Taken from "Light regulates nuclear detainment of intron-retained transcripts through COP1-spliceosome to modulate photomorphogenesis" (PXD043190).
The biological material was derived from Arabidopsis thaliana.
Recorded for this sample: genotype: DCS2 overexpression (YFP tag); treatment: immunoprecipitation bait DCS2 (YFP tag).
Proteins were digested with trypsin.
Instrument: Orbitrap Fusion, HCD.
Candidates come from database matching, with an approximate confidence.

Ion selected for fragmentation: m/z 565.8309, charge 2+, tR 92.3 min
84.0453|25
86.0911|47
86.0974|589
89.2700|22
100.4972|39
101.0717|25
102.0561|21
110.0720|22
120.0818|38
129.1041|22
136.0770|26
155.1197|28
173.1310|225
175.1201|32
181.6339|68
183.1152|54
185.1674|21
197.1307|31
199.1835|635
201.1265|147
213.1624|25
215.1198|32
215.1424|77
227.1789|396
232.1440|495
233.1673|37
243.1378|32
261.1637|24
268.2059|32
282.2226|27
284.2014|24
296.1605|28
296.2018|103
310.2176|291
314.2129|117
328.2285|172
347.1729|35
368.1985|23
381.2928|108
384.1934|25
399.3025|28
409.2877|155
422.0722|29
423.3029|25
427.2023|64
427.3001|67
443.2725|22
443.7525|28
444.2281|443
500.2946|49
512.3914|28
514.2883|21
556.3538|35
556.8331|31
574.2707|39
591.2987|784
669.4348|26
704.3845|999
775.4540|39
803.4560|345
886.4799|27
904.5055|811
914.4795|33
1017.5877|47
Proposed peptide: LLTVLFPDGR 0.99
Calculated monoisotopic mass: 1129.6495 Da; Precursor mass error: -2.0 ppm; Backbone bonds with an ion: 9 of 9; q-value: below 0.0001; Neutral mass: 1129.647 Da; Order not shown by the fragments: none
Labelled peaks: 175.12 y1 | 232.14 y2 | 347.17 y3 | 444.23 y4 | 591.30 y5 | 704.38 y6 | 803.46 y7 | 904.51 y8 | 1017.59 y9 | 227.18 b2 | 328.23 b3 | 427.30 b4 | 215.12 y2-NH3 | 427.20 y4-NH3 | 574.27 y5-NH3 | 443.75 y8-H2O 2+ | 500.29 y9-H2O 2+ | 310.22 b3-H2O | 409.29 b4-H2O | 199.18 a2 | 399.30 a4 | 556.83 prec-H2O 2+ | 173.13 internal TV-CO | 183.12 internal TV-H2O | 185.17 internal VL-CO | 197.13 internal LT-H2O | 201.13 internal TV | 213.16 internal VL | 215.14 internal LT | 233.17 internal LF-CO | 261.16 internal LF | 296.20 internal LTV-H2O | 314.21 internal LTV | 86.10 imm L/I | 120.08 imm F